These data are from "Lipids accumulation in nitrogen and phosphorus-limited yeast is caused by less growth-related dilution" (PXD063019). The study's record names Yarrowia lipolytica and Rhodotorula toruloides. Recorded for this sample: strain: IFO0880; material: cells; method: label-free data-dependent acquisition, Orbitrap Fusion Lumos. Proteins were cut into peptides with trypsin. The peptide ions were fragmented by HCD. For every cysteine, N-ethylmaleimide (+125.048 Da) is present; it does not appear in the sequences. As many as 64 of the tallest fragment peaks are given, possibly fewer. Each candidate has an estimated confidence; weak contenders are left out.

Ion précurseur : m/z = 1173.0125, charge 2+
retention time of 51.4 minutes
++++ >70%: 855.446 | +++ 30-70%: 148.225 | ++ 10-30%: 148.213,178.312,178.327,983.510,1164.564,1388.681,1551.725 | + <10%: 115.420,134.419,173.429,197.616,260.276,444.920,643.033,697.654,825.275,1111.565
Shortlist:
- GDGSQEGYYGGYQQPPGPFQGR 60%
Observed mass: 2344.010 Da
Identified fragments:
mz,ion
855.446,y8
983.510,y9
1111.565,y10
1388.681,y13
1551.725,y14